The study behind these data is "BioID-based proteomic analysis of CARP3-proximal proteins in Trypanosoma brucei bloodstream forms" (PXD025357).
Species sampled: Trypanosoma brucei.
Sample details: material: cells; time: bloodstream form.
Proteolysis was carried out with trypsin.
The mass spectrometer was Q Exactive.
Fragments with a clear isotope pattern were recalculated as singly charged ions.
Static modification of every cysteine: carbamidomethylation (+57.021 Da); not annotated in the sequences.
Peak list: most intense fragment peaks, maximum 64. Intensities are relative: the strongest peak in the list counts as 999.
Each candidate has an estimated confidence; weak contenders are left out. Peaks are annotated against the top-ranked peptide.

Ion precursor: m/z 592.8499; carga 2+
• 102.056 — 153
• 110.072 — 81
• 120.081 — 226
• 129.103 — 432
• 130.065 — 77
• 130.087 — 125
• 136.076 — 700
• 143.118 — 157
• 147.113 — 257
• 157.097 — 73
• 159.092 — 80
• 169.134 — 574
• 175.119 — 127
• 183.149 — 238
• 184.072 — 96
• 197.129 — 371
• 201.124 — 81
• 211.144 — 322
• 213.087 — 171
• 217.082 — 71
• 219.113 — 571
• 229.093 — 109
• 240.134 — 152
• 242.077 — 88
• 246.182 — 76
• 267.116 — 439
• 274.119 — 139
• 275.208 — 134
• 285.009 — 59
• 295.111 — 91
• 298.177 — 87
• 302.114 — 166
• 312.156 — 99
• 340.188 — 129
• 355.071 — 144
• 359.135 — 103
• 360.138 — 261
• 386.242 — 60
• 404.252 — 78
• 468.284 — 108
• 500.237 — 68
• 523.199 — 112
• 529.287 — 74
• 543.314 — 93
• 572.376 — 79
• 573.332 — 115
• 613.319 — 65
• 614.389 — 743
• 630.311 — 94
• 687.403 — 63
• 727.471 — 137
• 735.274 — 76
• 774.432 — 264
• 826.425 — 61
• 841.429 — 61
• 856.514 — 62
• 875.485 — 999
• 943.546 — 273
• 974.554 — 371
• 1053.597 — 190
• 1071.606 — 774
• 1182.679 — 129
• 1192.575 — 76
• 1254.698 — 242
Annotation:
875.485,y_8
1071.606,y_10
129.103,y_1-H2O
974.554,y_9
211.144,b_2
774.432,y_7
147.113,y_1
183.149,a_2
1053.597,y_10-H2O
130.087,y_1-NH3
298.177,int(PVT)
572.376,y_5
246.182,y_2
500.237,int(PVTSD)
613.319,b_6
687.403,y_6
Shortlist:
1. IPVTSDINVVK [confident, 99%]
Mods: none
Error: +3.4 ppm
Explained intensity: 35%
Cleavages seen: 8 of 10
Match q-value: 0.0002
Taxon: Trypanosoma brucei
Measured neutral mass: 1183.685 Da
Residues whose order the peaks leave open: I7-V9